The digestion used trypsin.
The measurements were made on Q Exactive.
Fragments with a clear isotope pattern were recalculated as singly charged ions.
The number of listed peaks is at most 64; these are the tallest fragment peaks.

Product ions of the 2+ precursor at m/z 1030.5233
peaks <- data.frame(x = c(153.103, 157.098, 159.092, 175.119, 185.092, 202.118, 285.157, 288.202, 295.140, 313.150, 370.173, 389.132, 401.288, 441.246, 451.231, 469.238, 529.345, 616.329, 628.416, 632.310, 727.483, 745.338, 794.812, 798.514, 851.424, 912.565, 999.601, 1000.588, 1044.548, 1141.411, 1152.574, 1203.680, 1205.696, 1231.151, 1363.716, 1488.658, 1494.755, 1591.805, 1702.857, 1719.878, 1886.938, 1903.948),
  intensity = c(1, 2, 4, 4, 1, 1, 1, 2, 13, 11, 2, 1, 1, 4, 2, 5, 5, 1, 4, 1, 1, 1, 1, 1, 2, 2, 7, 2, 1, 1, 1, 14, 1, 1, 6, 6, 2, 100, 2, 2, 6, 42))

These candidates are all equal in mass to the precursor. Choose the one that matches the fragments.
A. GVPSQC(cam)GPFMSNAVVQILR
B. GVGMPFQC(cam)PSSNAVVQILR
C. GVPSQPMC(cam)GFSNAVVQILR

C
Matched fragment ions of the b and y series: 14 for A, 11 for B and 17 for C.

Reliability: secure, 99%
Peak identities: 157.098 -> b2, 175.119 -> y1, 185.092 -> PS internal, 285.157 -> NAV internal, 288.202 -> y2, 295.140 -> PSQ-H2O internal, 313.150 -> PSQ internal, 389.132 -> PMC(cam) internal, 401.288 -> y3, 441.246 -> a5, 451.231 -> b5-H2O, 469.238 -> b5, 529.345 -> y4, 628.416 -> y5, 727.483 -> y6, 798.514 -> y7, 851.424 -> y15-H2O 2+, 912.565 -> y8, 999.601 -> y9, 1203.680 -> y11, 1363.716 -> y12, 1494.755 -> y13, 1591.805 -> y14, 1702.857 -> y15-NH3, 1719.878 -> y15, 1886.938 -> y17-NH3, 1903.948 -> y17